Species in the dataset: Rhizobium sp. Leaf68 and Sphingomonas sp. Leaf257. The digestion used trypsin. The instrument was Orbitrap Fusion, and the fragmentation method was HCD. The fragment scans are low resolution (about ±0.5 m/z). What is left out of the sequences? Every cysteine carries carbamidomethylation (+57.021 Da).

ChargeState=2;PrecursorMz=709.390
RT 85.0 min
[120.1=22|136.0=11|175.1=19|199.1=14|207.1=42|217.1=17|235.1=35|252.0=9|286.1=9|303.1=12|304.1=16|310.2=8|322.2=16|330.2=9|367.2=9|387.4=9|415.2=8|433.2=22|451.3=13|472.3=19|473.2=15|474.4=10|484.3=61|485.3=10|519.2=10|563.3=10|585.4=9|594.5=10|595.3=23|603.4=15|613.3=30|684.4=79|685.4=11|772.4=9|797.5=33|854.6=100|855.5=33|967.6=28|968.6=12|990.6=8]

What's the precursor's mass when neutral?
The calculation (m/z − 1.00728) × 2 returns 1416.765 Da.

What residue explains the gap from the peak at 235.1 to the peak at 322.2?
Observed difference: 87.1. Matching residue: serine (S). Residue mass: 87.0.

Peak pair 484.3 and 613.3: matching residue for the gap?
The gap comes to 129.0. The residue that fits is glutamate (E), residue mass 129.0.

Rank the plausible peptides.
SFSELGLAEPLVR (confidence 99%)

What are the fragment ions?
120.1 Imm-F
175.1 y(1)
207.1 a(2)
217.1 b(2)-18
235.1 b(2)
304.1 b(3)-18
322.2 b(3)
387.4 y(3)
433.2 b(4)-18
451.3 b(4)
484.3 y(4)
485.3 y(4) 13C
603.4 b(6)-18
613.3 y(5)
684.4 y(6)
685.4 y(6) 13C
797.5 y(7)
854.6 y(8)
855.5 y(8) 13C
967.6 y(9)
968.6 y(9) 13C

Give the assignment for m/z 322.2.
The peak at m/z 322.2 comes from b(3), that is, the first 3 residues (SFS), charge 1+.